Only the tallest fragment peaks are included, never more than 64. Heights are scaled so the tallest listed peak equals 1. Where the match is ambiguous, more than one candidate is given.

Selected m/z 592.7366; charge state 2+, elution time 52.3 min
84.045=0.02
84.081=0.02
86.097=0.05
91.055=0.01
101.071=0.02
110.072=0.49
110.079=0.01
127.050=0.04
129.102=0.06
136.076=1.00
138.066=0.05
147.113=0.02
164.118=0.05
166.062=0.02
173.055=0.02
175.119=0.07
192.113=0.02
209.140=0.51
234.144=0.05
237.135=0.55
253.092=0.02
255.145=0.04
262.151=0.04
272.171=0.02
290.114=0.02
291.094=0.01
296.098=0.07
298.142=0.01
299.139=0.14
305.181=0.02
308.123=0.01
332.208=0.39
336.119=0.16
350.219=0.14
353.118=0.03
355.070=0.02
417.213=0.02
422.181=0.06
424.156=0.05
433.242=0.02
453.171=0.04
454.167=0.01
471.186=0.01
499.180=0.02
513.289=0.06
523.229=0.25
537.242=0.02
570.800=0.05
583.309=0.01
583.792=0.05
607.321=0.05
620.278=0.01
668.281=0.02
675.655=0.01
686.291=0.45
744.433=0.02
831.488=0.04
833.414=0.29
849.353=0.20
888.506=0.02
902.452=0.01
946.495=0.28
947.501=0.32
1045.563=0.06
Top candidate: GDYYYTC[Carbamidomethyl]SR
Confidence: 75%
Observed mass: 1183.459 Da
Fragment annotation: imm. Y at 136.076, y5 at 686.291, y4 at 523.229, y6 at 849.353, b3 at 336.119, y1 at 175.119, y3 at 422.181, y2 at 262.151, b4 at 499.180, y5-H2O at 668.281, b2 at 173.055, a3 at 308.123, a4 at 471.186

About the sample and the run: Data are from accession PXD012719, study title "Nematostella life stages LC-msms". Sample origin: Nematostella vectensis. The protein sample was treated with trypsin for digestion. Measured on Q Exactive (HCD).